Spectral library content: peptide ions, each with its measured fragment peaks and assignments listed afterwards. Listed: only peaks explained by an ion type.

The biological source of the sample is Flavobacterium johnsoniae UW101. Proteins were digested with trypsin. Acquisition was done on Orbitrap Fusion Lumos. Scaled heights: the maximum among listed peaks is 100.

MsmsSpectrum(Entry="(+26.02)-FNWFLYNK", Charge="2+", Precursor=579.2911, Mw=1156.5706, mass_to_charge=[120.080, 129.102, 130.085, 136.075, 146.096, 147.112, 159.091, 174.090, 244.129, 260.139, 261.155, 277.155, 278.113, 288.134, 334.155, 391.196, 407.192, 424.218, 447.239, 457.186, 474.213, 537.303, 593.283, 604.256, 621.283, 684.370, 870.448], rel_int=[39, 70, 12, 29, 32, 35, 9, 6, 20, 84, 61, 5, 11, 100, 22, 10, 10, 40, 9, 19, 50, 36, 11, 13, 18, 26, 34], annotation=["immonium F", "y1-H2O", "y1-NH3", "immonium Y", "a1", "y1", "immonium W", "b1", "y2-NH3", "a2", "y2", "int. LY", "int. YN", "b2", "int. WF", "int. LYN", "y3-NH3", "y3", "int. WFL", "b3-NH3", "b3", "y4", "a4", "b4-NH3", "b4", "y5", "y6"])
Match probability: 0.90

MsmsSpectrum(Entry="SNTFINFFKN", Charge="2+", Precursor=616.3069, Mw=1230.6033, mass_to_charge=[120.080, 133.060, 185.055, 202.081, 261.155, 285.119, 303.130, 375.202, 408.224, 409.187, 432.186, 555.292, 652.306, 669.336, 782.416, 929.482], rel_int=[56, 31, 22, 95, 100, 67, 34, 49, 53, 37, 30, 34, 30, 69, 48, 40], annotation=["immonium F", "y1", "b2-NH3", "b2", "y2", "b3-H2O", "b3", "int. FIN", "y3", "int. NFF", "b4-H2O", "y4", "y5-NH3", "y5", "y6", "y7"])
Match probability: 0.99

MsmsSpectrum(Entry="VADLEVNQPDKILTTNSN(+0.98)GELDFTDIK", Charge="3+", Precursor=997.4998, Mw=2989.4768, mass_to_charge=[171.113, 185.092, 187.071, 201.123, 213.086, 216.098, 229.118, 242.186, 243.109, 243.134, 260.197, 286.140, 300.154, 341.182, 358.161, 371.230, 375.224, 399.223, 415.185, 429.198, 454.267, 457.231, 476.271, 500.274, 510.258, 528.268, 567.351, 623.340, 627.333, 668.397, 738.369, 851.452, 869.436, 1037.517, 1053.013, 1152.548, 1239.573, 1322.696, 1336.587, 1353.620, 1354.623, 1435.786, 1437.640, 1454.664, 1555.710], rel_int=[30, 18, 14, 35, 11, 15, 35, 13, 23, 29, 67, 100, 18, 82, 38, 13, 16, 21, 12, 36, 35, 15, 32, 12, 13, 52, 24, 66, 21, 25, 38, 34, 34, 93, 11, 74, 58, 36, 15, 27, 32, 13, 15, 26, 40], annotation=["b2", "int. PD-CO", "int. AD", "int. DL-CO", "int. PD", "int. TN", "int. DL", "y2-H2O", "int. NQ", "int. LE", "y2", "b3", "int. ADL", "int. PDK", "int. DLE", "a4", "y3", "b4", "int. N(+0.98)GEL", "int. ADLE", "int. PDKI", "int. DLEV", "y4", "a5", "b5-H2O", "b5", "int. PDKIL", "y5", "b6", "int. PDKILT", "y6", "y7", "b8", "y9", "y19-NH3^2+", "y10", "y11", "b12", "y12-NH3", "y12", "y12 M+1", "b13", "y13-NH3", "y13", "y14"])
Match probability: 0.99